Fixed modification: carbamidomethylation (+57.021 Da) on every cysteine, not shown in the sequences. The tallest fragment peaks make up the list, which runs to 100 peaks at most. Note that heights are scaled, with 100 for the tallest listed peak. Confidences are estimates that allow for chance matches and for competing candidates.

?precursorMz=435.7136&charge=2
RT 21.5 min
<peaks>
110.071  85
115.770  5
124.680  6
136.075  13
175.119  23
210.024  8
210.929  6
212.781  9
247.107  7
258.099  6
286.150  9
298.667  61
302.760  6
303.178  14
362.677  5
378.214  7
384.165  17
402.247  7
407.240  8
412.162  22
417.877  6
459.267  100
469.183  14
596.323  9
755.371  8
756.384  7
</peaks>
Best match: [-17.0265]-QYHGVQR [high]
PTMs: cyclisation to pyroglutamate on the N-terminus
Molecular formula: C38H55N13O11
Precursor error: -2.0 ppm
Intensity explained: 82%
Bond coverage: 5 of 6
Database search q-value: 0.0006
Observed mass: 869.413 Da
Stretches of unproven order: Q1-Y2
Marked peaks: Imm-H = 110.071; Imm-Y = 136.075; y1 = 175.119; a2 = 247.107; y2-NH3 = 286.150; y5(2+) = 298.667; y2 = 303.178; a3 = 384.165; y3 = 402.247; b3 = 412.162; y4 = 459.267; b4 = 469.183; y5 = 596.323

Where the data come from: The peptides result from digestion with trypsin.